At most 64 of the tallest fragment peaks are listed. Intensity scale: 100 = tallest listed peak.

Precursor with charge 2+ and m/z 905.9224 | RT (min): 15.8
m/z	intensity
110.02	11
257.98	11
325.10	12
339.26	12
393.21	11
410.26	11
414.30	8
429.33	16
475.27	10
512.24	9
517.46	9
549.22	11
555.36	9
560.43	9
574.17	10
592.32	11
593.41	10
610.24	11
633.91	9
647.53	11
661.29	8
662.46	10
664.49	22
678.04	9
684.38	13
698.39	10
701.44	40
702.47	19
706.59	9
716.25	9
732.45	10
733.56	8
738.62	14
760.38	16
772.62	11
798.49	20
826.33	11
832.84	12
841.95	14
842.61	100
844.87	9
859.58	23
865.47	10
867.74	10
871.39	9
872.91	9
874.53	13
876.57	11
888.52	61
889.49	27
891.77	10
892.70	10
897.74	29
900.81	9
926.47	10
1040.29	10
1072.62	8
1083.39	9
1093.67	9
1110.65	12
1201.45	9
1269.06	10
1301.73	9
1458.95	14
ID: GASHGTVQ(deam)FSHPEEAQK
Reliability: 0.70
Next best: none in contention
Observed mass: 1809.830 Da
Annotated peaks:
immonium H	110.02
b5	410.26
y4	475.27
b7-H2O	592.32
b7	610.24
y6-NH3	684.38
y6	701.44
y6 13C	702.47
y14^2+	798.49
y15^2+	841.95
y9	1072.62
b11-NH3	1093.67
b11	1110.65
y10	1201.45
y13	1458.95

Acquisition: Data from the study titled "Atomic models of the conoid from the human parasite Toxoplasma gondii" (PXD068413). This sample is of Toxoplasma gondii origin. Enzyme: trypsin. What were the spectra measured on? Orbitrap Eclipse. The fragment scans are low resolution (about ±0.5 m/z).